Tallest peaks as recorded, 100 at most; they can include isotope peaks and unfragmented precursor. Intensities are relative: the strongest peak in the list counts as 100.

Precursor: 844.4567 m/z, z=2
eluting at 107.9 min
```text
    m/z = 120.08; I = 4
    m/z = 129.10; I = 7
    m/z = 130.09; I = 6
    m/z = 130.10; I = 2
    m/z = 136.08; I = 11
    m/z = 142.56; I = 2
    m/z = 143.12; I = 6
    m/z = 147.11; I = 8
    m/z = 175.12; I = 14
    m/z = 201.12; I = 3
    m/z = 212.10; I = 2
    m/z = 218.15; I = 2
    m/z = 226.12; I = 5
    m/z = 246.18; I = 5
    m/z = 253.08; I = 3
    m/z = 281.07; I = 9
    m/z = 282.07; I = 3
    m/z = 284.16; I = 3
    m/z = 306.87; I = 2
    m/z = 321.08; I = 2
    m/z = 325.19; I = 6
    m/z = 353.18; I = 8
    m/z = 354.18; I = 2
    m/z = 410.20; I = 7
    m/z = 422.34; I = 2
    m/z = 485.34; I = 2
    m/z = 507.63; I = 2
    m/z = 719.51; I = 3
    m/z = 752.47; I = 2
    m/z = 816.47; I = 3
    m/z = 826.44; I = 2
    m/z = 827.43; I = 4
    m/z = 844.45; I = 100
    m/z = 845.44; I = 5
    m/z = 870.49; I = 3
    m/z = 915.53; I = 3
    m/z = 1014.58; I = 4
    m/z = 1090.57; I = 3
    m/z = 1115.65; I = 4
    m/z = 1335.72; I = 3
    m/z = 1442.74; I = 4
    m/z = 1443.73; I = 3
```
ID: [Gln->pyro-Glu]-QAAVGYTVSIRPTDVK (0.90)
PTMs: cyclisation to pyroglutamate on the N-terminus | Calculated mass: 1686.8941 Da | Mass error: +2.8 ppm | Bonds covered: 7 of 15 | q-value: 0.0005 | Protein: Pherophorin domain-containing protein (CHLRE_02g094450v5, A0A2K3E1H8) | Protein positions: 708-723 | Observed mass: 1686.899 Da
Assignments: y1-H2O at 129.10 | y1-NH3 at 130.09 | immonium Y at 136.08 | y1 at 147.11 | internal TV at 201.12 | a3 at 226.12 | y2 at 246.18 | a4 at 325.19 | b4 at 353.18 | b5 at 410.20 | p++ at 844.45 | y8 at 915.53 | y9 at 1014.58 | y10 at 1115.65 | y12 at 1335.72 | b14 at 1442.74

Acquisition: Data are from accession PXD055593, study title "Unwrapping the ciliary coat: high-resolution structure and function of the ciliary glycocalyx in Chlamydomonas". The biological material was derived from Chlamydomonas reinhardtii. Recorded for this sample: strain: M32; genotype: wild type; material: isolated cilia. Protease used: trypsin. Tandem mass spectra were obtained on Q Exactive HF by means of HCD fragmentation.